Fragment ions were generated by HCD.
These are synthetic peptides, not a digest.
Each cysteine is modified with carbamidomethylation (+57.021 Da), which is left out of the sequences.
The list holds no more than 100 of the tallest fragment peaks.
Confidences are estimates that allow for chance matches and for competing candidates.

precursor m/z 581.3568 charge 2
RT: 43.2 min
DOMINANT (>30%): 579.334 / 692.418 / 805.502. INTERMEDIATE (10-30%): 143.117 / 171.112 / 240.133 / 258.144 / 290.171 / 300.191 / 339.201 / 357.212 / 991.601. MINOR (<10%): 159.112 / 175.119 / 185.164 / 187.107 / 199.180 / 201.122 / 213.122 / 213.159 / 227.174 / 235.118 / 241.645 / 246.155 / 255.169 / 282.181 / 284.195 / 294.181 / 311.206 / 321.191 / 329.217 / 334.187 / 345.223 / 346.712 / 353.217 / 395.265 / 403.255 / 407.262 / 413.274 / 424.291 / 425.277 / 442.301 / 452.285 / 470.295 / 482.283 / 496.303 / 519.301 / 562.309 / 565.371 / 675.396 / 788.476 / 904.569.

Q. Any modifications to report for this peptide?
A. No reportable modification.

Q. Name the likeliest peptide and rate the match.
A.
#1 GLSVIIPHVAR | 99%

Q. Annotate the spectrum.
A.
- y5, 579.33
- y7, 805.50
- y6, 692.42
- b4-H2O, 339.20
- y9, 991.60
- b3-H2O, 240.13
- a2, 143.12
- b3, 258.14
- b4, 357.21
- y5++, 290.17
- internal LSV, 300.19
- b2, 171.11
- y8, 904.57
- b5-H2O, 452.29
- b5, 470.30
- internal SV-CO, 159.11
- internal SV, 187.11
- a5, 442.30
- a4, 329.22
- y5-NH3, 562.31
- y6++, 346.71
- y1, 175.12
- internal PH, 235.12
- internal VI, 213.16
- y4, 482.28
- internal LSV-H2O, 282.18
- y9++, 496.30
- y2, 246.16
- internal II-CO, 199.18
- y7++, 403.26
- internal II, 227.17
- y3, 345.22
- internal PHV, 334.19
- internal LSVI, 413.27
- internal VI-CO, 185.16
- b6-H2O, 565.37
- internal LS, 201.12
- y7-NH3, 788.48
- y6-NH3, 675.40

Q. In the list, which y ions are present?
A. y1, y2, y3, y4, y5, y6, y7, y8 and y9.

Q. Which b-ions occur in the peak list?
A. b2, b3, b4 and b5.

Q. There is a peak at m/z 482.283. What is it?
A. m/z 482.283 corresponds to y4, i.e. the last 4 residues (HVAR), charge 1+.